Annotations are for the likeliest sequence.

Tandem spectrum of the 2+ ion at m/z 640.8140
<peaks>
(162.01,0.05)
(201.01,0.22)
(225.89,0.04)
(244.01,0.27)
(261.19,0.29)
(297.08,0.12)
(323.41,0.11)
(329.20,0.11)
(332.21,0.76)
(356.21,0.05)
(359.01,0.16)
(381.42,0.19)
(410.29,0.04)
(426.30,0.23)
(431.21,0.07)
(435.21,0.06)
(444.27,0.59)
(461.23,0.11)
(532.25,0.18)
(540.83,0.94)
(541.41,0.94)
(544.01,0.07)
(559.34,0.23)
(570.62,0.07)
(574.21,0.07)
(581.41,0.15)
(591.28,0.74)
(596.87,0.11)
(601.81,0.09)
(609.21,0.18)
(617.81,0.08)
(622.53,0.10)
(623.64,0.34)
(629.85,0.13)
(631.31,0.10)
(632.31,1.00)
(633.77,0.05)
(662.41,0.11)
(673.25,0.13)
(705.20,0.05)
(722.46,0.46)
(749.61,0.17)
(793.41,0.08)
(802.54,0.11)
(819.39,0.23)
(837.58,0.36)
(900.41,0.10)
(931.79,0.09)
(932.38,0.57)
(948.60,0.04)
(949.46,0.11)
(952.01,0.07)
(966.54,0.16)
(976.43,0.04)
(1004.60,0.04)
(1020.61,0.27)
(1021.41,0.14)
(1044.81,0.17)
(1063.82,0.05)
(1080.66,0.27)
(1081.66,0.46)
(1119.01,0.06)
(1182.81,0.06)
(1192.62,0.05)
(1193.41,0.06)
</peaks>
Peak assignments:
- 261.19: y2
- 332.21: y3
- 722.46: y6
- 837.58: y7
- 966.54: y8
- 1080.66: y9
- 540.83: y9^2
- 591.28: y10^2
- 444.27: b4
- 559.34: b5
- 673.25: b6
- 949.46: b8
- 1020.61: b9
- 410.29: y7-H2O^2
- 948.60: y8-H2O
- 426.30: b4-H2O
- 819.39: b7-NH3
Rank 1: VTNEDNYIANK 0.99
Calculated mass: 1279.6044 Da
Precursor error: +7.0 ppm
Share of listed intensity explained: 43%
Cleavages seen: 8 of 10
Order taken from the database: Y7-I8, N10-K11

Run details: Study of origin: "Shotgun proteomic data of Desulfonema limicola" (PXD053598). Sample: Desulfonema limicola str. Jadebusen. Sample conditions: strain: Jadebusen; material: cells; extract: whole-cell urea/thiourea lysate, tryptic in-solution digest (shotgun). Cleavage enzyme: trypsin. Instrument: Bruker Daltonics amaZon series. Low-resolution MS/MS; allow 0.5 m/z on fragment masses.